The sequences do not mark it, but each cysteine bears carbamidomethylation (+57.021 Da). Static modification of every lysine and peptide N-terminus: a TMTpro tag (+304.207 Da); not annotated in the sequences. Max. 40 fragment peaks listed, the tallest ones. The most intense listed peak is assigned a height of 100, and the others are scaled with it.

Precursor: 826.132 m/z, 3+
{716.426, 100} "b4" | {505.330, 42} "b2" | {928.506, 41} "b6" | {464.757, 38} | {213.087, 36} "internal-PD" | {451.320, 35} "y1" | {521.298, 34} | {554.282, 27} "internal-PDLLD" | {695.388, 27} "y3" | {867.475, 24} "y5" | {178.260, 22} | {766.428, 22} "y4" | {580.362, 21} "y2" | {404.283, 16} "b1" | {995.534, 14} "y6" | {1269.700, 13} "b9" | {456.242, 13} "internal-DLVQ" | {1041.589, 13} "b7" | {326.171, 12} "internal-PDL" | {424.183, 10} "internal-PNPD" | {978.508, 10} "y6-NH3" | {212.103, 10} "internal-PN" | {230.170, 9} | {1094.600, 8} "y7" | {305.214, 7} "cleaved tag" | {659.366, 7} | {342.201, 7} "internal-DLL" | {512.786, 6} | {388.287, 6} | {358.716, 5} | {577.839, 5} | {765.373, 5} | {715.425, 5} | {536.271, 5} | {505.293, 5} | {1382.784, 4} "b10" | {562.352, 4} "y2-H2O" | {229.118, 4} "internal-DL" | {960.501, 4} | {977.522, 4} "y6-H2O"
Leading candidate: VTPNPDLLDLVQTADEK (confidence 99%)
Chemical formula: C97[13C]14H184N22[15N]4O36
Calculated monoisotopic mass: 2475.3718 Da
Backbone bonds with an ion: 13 of 16
From protein: Synaptopodin (Synpo, Q8CC35)
Position in protein: 620-636
Organism: Mus musculus

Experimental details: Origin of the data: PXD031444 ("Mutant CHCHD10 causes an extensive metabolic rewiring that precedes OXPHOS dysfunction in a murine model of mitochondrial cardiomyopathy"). organism=Mus musculus. The sample: material: heart. Proteins were proteolysed with trypsin. Recorded with HCD fragmentation (instrument: Orbitrap Fusion Lumos).